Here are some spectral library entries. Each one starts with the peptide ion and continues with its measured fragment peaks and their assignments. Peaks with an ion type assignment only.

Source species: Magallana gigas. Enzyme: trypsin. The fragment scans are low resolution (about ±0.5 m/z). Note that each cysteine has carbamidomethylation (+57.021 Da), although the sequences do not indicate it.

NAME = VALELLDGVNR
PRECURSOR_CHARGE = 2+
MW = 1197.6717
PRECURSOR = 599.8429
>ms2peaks
(910.51,0.20) b9
(786.57,0.85) y7
(754.60,0.52) b7
(674.60,0.41) y6 M+1
(673.44,0.91) y6
(639.47,0.60) b6
(590.66,0.94) precursor-18^2
(561.49,0.35) y5 M+1
(560.31,1.00) y5
(526.43,0.35) b5
(445.31,0.57) y4
(413.34,0.19) b4
(289.36,0.23) y2
Confidence: very strong

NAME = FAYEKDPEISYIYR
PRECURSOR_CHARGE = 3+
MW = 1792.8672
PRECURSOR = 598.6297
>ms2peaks
(981.47,0.05) b8 M+1
(980.41,0.15) b8
(824.21,0.10) y13^2
(814.51,0.07) y6
(788.64,1.00) y12^2
(754.47,0.04) b6
(729.09,0.05) b12^2
(707.15,0.16) y11^2
(702.40,0.12) y5 M+1
(701.38,0.35) y5
(672.44,0.09) b11^2
(642.54,0.07) y10^2
(615.50,0.06) y4 M+1
(614.37,0.19) y4
(547.42,0.29) b9^2
(526.28,0.12) y12^3
(490.93,0.11) b8^2
(451.35,0.14) y3
(338.29,0.06) y2
(219.10,0.06) b2
Confidence: very strong

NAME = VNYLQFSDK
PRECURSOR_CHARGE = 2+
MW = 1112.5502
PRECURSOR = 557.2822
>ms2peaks
(1014.38,0.12) y8
(901.42,0.20) y7 M+1
(900.42,0.96) y7
(738.45,0.09) y6 M+1
(737.39,0.49) y6
(624.29,0.54) y5
(618.42,0.24) b5
(548.50,1.00) precursor-18^2
(507.81,0.11) y8^2
(496.07,0.47) y4
(490.38,0.14) b4
(473.24,0.10) b4-17
(377.24,0.26) b3
(349.24,0.11) y3 or a3
(214.12,0.22) b2
Confidence: very strong

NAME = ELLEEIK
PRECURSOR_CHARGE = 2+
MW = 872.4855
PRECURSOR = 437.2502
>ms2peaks
(710.34,0.03) b6-18 M+1
(709.36,0.13) b6-18
(632.41,0.02) y5 M+1
(631.36,0.10) y5
(597.45,0.01) b5-18 M+1
(596.27,0.07) b5-18
(519.23,0.05) y4 M+1
(518.26,0.24) y4
(500.30,0.03) y4-18
(468.32,0.03) b4-18 M+1
(467.27,0.17) b4-18
(428.35,1.00) precursor-18^2
(390.29,0.02) y3 M+1
(389.31,0.27) y3
(371.17,0.04) y3-18
(338.27,0.14) b3-18
(316.28,0.09) y5^2
(260.23,0.07) y2
(225.11,0.02) b2-18
(147.08,0.06) y1
Confidence: strong

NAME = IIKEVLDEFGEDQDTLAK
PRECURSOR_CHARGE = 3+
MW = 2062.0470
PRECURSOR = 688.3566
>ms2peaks
(1088.59,0.12) b9 M+1
(1087.61,0.25) b9
(977.46,0.41) y9 M+1
(976.46,1.00) y9
(958.75,0.30) b17^2
(950.12,0.14) b17-18^2
(941.57,0.24) b8 M+1
(940.54,0.51) b8
(923.66,0.33) b16^2
(919.24,0.86) y16^2
(866.91,0.11) b15^2
(816.52,0.17) b14^2
(812.50,0.12) b7 M+1
(811.53,0.17) b7
(791.45,0.36) y7 M+1
(790.41,0.76) y7
(741.03,0.25) y13^2
(696.48,0.18) b6
(679.41,0.13) b6-17
(675.30,0.45) y6
(637.53,0.46) b11^2
(583.33,0.20) b5
(572.99,0.13) b10^2
(562.44,0.81) y10^2
(548.37,0.12) y5 M+1
(547.28,0.25) y5
(544.50,0.28) b9^2
(488.83,0.29) y9^2
(460.39,0.09) y8^2
(432.40,0.13) y4
(395.85,0.09) y7^2
(331.34,0.09) y3
Confidence: very strong

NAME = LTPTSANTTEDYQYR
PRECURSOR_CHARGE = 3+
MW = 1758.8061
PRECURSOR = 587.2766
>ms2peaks
(874.48,0.08) y6 M+1
(873.35,0.22) y6
(786.47,0.07) b8
(773.56,1.00) y13^2
(745.35,0.09) y5 M+1
(744.43,0.24) y5
(685.38,0.07) b7
(674.49,0.10) y11^2
(629.34,0.07) y4
(566.28,0.11) b11^2
(538.36,0.13) y8^2
(500.33,0.07) b5
(487.58,0.09) y7^2
(467.07,0.08) y3 M+1
(466.10,0.19) y3
(435.38,0.16) b9-18^2
(338.28,0.07) y2
(215.19,0.13) b2
Confidence: very strong